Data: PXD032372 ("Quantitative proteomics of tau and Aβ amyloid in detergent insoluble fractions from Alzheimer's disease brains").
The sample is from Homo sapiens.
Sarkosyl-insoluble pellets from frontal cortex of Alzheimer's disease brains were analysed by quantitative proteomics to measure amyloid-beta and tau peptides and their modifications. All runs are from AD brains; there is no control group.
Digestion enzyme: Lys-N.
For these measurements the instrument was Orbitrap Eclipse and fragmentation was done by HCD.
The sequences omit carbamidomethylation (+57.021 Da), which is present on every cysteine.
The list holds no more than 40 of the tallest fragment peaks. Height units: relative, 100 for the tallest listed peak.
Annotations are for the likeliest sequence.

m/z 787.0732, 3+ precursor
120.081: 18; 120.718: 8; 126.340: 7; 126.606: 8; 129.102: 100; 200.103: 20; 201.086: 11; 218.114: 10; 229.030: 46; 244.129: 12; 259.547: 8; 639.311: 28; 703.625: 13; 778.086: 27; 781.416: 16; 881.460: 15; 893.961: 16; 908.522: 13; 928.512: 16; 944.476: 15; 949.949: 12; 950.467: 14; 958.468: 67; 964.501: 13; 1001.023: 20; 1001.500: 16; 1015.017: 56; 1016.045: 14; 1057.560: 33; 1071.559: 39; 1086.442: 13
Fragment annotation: 958.468 (b16++), 1015.017 (b17++), 1071.559 (b18++), 200.103 (y2-H2O), 120.081 (immonium F), 893.961 (b15++), 781.416 (p-NH3+++), 881.460 (y15-NH3++), 949.949 (b16-NH3++), 201.086 (y2-NH3), 218.114 (y2)
Candidate peptides:
  KSDSYPRFIRSSAYQELLQA (about even, 60%)
Precursor neutral mass: 2358.198 Da